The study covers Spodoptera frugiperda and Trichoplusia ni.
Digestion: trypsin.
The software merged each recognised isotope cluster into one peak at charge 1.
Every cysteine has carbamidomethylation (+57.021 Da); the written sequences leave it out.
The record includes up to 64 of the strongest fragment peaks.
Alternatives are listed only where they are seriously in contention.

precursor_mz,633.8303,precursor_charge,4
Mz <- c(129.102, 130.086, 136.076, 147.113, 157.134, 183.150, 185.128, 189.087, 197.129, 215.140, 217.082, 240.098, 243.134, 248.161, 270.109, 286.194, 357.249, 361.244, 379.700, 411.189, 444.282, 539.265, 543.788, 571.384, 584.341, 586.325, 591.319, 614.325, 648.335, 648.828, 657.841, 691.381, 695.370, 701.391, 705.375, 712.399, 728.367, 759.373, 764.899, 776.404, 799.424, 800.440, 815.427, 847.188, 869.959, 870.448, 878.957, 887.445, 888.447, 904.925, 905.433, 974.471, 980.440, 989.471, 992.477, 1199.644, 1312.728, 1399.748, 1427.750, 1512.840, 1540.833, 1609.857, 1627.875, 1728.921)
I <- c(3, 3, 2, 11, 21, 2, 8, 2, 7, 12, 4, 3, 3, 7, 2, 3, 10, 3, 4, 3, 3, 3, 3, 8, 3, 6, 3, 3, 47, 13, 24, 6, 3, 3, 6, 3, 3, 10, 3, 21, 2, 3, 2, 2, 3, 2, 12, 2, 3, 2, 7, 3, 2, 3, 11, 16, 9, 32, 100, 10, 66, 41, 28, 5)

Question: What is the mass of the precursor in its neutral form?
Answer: That works out to 2531.292 Da: (m/z − 1.00728) × 4.

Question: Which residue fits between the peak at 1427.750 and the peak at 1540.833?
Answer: Taking the difference yields 113.083, in agreement with leucine or isoleucine (L/I), residue mass 113.084.

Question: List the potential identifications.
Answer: {"IDLRDDRETLSLLSEQGM[Oxidation]SPLK": 0.99}

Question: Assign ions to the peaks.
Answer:
147.113 → y1
357.249 → y3
444.282 → y4
591.319 → y5
648.335 → y6
776.404 → y7
905.433 → y8
992.477 → y9
728.367 → b6
614.325 → b10(2+)
657.841 → b11(2+)
1427.750 → b12
1540.833 → b13
1627.875 → b14
878.957 → b15(2+)
129.102 → y1-H2O
130.086 → y1-NH3
584.341 → y6-CH4SO
712.399 → y7-CH4SO
759.373 → y7-NH3
379.700 → y7-H2O(2+)
887.445 → y8-H2O
974.471 → y9-H2O
648.828 → b11-H2O(2+)
705.375 → b12-H2O(2+)
1609.857 → b14-H2O
869.959 → b15-H2O(2+)
870.448 → b15-NH3(2+)
1399.748 → a12
1512.840 → a13
189.087 → internal SE-CO
197.129 → internal TL-H2O
215.140 → internal TL
217.082 → internal SE

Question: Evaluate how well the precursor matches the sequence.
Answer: The theoretical value, m/z 633.8298, yields a relative error of +0.8 ppm.

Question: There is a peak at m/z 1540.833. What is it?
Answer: The ion observed at m/z 1540.833 is b13. It represents the first 13 residues (IDLRDDRETLSLL), charge 1+.